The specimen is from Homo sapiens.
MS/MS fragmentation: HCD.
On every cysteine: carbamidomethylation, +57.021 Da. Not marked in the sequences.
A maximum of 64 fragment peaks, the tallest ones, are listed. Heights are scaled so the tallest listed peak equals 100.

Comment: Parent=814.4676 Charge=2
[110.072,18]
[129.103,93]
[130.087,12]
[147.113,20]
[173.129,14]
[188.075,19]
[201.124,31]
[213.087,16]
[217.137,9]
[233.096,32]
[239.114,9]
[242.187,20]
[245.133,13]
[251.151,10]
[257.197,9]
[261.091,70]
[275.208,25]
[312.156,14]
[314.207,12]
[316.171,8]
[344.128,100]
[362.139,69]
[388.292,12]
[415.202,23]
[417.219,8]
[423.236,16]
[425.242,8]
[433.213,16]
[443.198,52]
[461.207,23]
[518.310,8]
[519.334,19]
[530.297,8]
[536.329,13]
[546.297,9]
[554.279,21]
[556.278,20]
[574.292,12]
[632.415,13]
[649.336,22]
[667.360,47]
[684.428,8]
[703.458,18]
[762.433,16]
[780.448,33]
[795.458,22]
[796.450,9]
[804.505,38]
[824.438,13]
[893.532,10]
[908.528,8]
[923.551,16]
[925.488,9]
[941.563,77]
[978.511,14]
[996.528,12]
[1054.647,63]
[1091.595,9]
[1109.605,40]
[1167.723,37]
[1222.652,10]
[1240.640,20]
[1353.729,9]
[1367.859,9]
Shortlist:
- METVILHTALMLKK: almost certain
Formula: C73H130N18O19S2 | Calculated monoisotopic mass: 1626.9201 Da | Precursor error: +0.3 ppm | Intensity explained: 79% | Backbone bonds with an ion: 12 of 13 | Observed mass: 1626.921 Da | Residues whose order the peaks leave open: M1-E2
Annotated peaks: 110.072 = H immonium | 129.103 = y1-H2O | 130.087 = y1-NH3 | 147.113 = y1 | 173.129 = TV-CO internal | 201.124 = TV internal | 217.137 = LM-CO internal | 233.096 = a2 | 239.114 = HT internal | 242.187 = LK internal | 245.133 = LM internal | 251.151 = LH internal | 257.197 = y2-H2O | 261.091 = b2 | 275.208 = y2 | 314.207 = TVI internal | 316.171 = ALM internal | 344.128 = b3-H2O | 362.139 = b3 | 388.292 = y3 | 417.219 = TALM internal | 423.236 = LHTA internal | 433.213 = a4 | 443.198 = b4-H2O | 461.207 = b4 | 519.334 = y4 | 546.297 = b10-H2O++ | 556.278 = b5-H2O | 574.292 = b5 | 632.415 = y5 | 684.428 = y12++ | 703.458 = y6 | 804.505 = y7 | 824.438 = b7 | 923.551 = y8-H2O | 925.488 = b8 | 941.563 = y8 | 978.511 = b9-H2O | 996.528 = b9 | 1054.647 = y9 | 1091.595 = b10-H2O | 1109.605 = b10 | 1167.723 = y10 | 1240.640 = b11 | 1353.729 = b12 | 1367.859 = y12